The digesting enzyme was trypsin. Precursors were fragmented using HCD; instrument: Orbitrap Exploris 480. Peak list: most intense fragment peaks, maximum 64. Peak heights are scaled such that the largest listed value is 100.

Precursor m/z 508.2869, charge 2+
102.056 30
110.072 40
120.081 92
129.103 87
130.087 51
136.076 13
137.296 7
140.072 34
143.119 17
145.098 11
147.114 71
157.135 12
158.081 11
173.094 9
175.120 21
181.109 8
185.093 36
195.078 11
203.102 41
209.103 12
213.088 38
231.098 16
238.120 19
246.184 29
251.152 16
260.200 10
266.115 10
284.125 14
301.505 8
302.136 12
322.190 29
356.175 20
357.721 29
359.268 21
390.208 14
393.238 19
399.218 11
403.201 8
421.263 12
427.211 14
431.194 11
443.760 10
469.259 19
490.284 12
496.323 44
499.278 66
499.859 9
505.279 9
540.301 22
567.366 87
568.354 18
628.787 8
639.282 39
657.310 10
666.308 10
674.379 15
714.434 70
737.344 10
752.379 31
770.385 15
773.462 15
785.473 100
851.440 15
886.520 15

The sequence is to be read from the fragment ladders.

Neutral precursor mass: 1014.559 Da, from m/z 508.2869 at charge 2+.

The y-ion series, read from the C-terminus, with a start of 19.018 (water plus a proton):
y1 147.114: +128.096 = K
y2 246.184: +99.070 = V
y3 359.268: +113.084 = L/I
y4 496.323: +137.055 = H
y5 567.366: +71.043 = A
y6 714.434: +147.068 = F
y7 785.473: +71.039 = A
y8 886.520: +101.047 = T
Difference between MH+ and the last y ion: 129.05 = E

b ladder from the N-terminus, baseline proton = 1.007:
b2 231.098: +230.091 = a gap that could be E + T, or M + V
b3 302.136: +71.038 = A
b 657.310: +355.174 = a gap, left open
b 770.385: +113.075 = L/I
Step from the final b ion to the whole peptide (MH+ - H2O): 227.17 = a gap that could be K + V

For the matched peptide, ETAFAHIVK, the calculated mass is 1014.550 Da. The masses do not tell L from I, so that choice is not read from the ladders.

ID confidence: very strong, 99%
Fragment matches: 102.056 [a1], 110.072 [imm(H)], 120.081 [imm(F)], 129.103 [y1-H2O], 130.087 [y1-NH3], 145.098 [internal TA-CO], 147.114 [y1], 173.094 [internal TA], 181.109 [internal AH-CO], 203.102 [a2], 209.103 [internal AH], 213.088 [b2-H2O], 231.098 [b2], 246.184 [y2], 251.152 [internal HI], 284.125 [b3-H2O], 302.136 [b3], 322.190 [internal AHI], 356.175 [internal FAH], 357.721 [y6++], 359.268 [y3], 393.238 [y7++], 427.211 [internal AFAH], 431.194 [b4-H2O], 443.760 [y8++], 469.259 [internal FAHI], 496.323 [y4], 499.278 [prec-H2O++], 567.366 [y5], 639.282 [b6-H2O], 657.310 [b6], 714.434 [y6], 752.379 [b7-H2O], 770.385 [b7], 785.473 [y7], 851.440 [b8-H2O], 886.520 [y8]